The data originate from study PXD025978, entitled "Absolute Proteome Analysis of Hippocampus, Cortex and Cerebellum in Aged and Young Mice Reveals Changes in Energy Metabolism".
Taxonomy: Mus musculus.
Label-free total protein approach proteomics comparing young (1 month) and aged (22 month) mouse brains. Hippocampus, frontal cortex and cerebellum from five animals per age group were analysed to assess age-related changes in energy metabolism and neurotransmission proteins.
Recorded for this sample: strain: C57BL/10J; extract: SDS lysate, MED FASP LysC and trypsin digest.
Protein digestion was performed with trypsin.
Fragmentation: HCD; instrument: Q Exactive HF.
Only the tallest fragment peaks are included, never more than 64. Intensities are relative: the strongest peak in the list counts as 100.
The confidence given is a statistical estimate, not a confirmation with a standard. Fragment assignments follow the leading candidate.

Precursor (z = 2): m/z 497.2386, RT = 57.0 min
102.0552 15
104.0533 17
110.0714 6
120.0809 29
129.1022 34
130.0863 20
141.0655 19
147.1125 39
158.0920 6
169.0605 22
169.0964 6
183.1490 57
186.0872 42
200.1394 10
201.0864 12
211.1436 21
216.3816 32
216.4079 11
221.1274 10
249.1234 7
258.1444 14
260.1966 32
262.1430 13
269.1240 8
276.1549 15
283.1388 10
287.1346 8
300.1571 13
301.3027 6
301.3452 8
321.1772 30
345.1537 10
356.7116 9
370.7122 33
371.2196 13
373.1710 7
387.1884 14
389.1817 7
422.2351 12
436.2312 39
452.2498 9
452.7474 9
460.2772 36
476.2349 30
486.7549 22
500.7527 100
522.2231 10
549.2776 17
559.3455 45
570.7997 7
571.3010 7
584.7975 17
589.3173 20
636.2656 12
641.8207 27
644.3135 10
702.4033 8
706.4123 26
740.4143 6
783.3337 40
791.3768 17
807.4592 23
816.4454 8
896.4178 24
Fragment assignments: 147.1125 (y_1), 262.1430 (y_2), 522.2231 (y_4), 636.2656 (y_5), 783.3337 (y_6), 896.4178 (y_7), 211.1436 (b_2), 129.1022 (y_1-18), 130.0863 (y_1-17), 373.1710 (y_3-18), 183.1490 (a_2), 102.0552 (imm E), 104.0533 (imm M), 120.0809 (imm F)
Interpretation: PLFNMEDK
ID confidence: very strong
Chemical formula: C44H68N10O14S | Monoisotopic mass: 992.4637 Da | Share of listed intensity explained: 27% | From protein: Bleomycin hydrolase (Blmh, Q8R016) | Location: 260-267 | Protein's organism: Mus musculus | Precursor neutral mass: 992.463 Da | Order not shown by the fragments: M5-E6